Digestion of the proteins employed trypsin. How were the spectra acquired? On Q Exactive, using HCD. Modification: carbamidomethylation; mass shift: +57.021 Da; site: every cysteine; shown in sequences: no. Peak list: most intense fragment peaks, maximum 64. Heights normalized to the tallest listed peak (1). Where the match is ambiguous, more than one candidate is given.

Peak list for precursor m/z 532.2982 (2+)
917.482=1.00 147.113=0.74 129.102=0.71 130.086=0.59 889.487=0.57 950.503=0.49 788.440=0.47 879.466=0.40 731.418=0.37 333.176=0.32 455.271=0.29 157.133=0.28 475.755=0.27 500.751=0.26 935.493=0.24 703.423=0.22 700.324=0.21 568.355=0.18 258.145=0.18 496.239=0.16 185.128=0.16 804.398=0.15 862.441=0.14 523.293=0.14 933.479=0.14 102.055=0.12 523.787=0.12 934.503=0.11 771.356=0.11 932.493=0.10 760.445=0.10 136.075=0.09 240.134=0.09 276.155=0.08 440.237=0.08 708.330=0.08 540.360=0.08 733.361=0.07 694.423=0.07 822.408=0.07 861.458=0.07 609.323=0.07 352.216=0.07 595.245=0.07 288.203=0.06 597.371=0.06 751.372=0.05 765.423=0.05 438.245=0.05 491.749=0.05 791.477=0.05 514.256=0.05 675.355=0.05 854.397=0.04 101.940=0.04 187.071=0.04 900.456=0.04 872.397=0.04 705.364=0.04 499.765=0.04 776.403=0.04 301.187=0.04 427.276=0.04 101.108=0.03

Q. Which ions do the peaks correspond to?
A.
ion	m/z
y1 +K	147.113
y2 +E	276.155
y3 +G	333.176
y4 +Y	496.239
y5 +L	609.323
y6 +R	765.423
y7 +N	879.466
y7^2+	440.237
y8 +A	950.503
y8^2+	475.755
b2 +LA	185.128
b4 +NR	455.271
b5 +L	568.355
b6 +Y	731.418
b7 +G	788.440
b8 +E	917.482
y1-18	129.102
y1-17	130.086
y2-18	258.145
y7-18	861.458
y7-17	862.441
y8-18	932.493
y8-17	933.479
b4-17	438.245
b8-17	900.456
a2	157.133
a4	427.276
a5	540.360
a6	703.423
a7	760.445
a8	889.487
prec-18^2+	523.293
prec-17^2+	523.787
internal-GE	187.071
Imm-K	101.108
Imm-E	102.055
Imm-Y	136.075

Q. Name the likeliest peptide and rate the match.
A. LANRLYGEK, probability 99%